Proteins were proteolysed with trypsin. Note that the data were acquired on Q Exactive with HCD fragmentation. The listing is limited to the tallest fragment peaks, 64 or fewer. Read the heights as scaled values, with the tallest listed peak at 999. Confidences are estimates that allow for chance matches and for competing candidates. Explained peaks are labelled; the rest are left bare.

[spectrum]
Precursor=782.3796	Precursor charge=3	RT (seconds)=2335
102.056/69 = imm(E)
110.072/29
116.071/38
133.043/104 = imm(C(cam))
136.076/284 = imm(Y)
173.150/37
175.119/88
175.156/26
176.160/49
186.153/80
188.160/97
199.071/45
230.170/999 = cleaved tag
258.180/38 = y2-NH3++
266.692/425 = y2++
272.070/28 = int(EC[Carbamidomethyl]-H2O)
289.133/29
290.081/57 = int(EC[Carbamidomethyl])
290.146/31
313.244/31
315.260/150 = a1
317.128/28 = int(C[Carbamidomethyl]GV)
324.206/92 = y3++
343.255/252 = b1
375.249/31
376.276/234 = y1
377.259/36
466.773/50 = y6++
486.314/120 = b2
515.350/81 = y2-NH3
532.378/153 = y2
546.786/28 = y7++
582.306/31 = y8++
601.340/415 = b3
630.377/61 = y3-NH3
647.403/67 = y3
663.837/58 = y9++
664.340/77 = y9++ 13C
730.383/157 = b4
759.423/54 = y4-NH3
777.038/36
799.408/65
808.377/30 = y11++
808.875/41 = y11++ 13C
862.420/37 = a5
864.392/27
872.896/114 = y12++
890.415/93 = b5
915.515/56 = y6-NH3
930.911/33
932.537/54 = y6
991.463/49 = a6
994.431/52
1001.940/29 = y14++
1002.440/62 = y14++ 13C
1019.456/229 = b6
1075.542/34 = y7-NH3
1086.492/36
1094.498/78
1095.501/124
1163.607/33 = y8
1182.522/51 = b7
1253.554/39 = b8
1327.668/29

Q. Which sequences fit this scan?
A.
1. [TMT6plex]-LE[Methyl]DEC[Carbamidomethyl]EYAC[Carbamidomethyl]GVEDRK[TMT6plex] 90%

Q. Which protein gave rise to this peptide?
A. Titin (Ttn, A2ASS6), residues 14675 to 14689.

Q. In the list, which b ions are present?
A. b1, b2, b3, b4, b5, b6, b7 and b8.

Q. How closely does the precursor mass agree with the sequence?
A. The theoretical value, m/z 782.3766, yields a relative error of +3.8 ppm.

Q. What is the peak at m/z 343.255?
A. Peak m/z 343.255 -> b1: the first residue (L), charge 1+.